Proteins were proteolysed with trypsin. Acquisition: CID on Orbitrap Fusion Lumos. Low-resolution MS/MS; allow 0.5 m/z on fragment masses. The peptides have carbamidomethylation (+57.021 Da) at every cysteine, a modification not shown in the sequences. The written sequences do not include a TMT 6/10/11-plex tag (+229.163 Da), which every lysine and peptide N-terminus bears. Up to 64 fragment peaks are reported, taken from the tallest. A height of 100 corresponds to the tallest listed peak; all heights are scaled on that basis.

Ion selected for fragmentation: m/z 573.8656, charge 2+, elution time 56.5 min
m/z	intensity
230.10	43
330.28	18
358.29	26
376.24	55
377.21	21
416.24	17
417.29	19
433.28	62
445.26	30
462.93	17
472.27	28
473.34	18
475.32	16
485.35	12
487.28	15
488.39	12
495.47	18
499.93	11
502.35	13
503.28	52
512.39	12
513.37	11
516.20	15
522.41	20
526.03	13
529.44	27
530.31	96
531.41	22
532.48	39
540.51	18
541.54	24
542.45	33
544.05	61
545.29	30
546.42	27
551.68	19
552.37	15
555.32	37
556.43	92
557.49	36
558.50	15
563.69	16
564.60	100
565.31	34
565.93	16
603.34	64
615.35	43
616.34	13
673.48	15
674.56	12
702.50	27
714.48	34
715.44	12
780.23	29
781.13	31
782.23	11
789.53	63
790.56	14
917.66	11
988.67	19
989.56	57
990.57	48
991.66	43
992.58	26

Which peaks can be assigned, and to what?
ion	m/z
y1 +K	376.24
y2 +G	433.28
y3 +V	532.48
y4 +A	603.34
y5 +V	702.50
y6 +S	789.53
b2 +QS	445.26
b4 +VA	615.35
b5 +V	714.48
y2-17	416.24
a1	330.28
a2	417.29
b1 or y1-18	358.29
prec-18^2	564.60
b4+i	616.34
b5+i	715.44
y6+i	790.56

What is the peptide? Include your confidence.
QSVAVGK
ID confidence: 99%

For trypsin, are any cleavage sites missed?
Missed cleavages: none.

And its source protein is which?
Adenylosuccinate lyase (Synpcc7942_0315, Q31RH2), residues 173 to 179; it is shared, with other genes numbering 2.

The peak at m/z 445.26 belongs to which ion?
The peak at m/z 445.26 is the ion b2, which here means the first 2 residues (QS), charge 1+.